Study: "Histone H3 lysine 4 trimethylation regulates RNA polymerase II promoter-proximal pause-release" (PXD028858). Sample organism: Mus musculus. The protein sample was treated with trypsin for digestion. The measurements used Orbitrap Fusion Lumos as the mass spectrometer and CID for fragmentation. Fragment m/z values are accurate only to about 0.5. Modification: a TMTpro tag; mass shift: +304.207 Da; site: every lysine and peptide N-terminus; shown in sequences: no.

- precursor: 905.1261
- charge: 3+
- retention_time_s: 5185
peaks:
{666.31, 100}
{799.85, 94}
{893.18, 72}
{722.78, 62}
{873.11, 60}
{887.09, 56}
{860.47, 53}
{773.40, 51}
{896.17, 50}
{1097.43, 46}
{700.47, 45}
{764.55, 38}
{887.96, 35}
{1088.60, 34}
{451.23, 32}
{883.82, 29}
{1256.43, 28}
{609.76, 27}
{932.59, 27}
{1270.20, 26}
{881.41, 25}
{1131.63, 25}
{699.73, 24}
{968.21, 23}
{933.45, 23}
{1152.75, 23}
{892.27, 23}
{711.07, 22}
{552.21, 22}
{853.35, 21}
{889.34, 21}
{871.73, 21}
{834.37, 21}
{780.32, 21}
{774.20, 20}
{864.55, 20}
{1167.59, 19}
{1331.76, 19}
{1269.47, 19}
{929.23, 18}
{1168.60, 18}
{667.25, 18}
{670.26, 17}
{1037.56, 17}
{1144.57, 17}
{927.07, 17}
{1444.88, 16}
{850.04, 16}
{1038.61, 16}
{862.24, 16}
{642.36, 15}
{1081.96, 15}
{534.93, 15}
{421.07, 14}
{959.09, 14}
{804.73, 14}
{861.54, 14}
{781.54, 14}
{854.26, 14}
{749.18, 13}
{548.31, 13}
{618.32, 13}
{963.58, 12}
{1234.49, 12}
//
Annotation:
666.31	y5
799.85	b12-H2O^2
722.78	b10^2
773.40	b11^2
1097.43	y9
764.55	b11-H2O^2
1088.60	b17^2
1270.20	b20^2
881.41	y7
834.37	b5
780.32	y6
1331.76	b9
1269.47	y11
667.25	y5 isotope
1444.88	b10
1234.49	b19^2
Possible peptides:
#1 SVEDVQQQILTAESTNQEYAR (90%)
Modifications: only the fixed ones; Elemental formula: C108[13C]7H186N30[15N]2O43; Precursor error: +1.4 ppm; Intensity explained: 34%; Source protein: Hyaluronan mediated motility receptor (Hmmr, Q00547); Protein positions: 574-594; Taxon: Mus musculus; Neutral mass: 2712.356 Da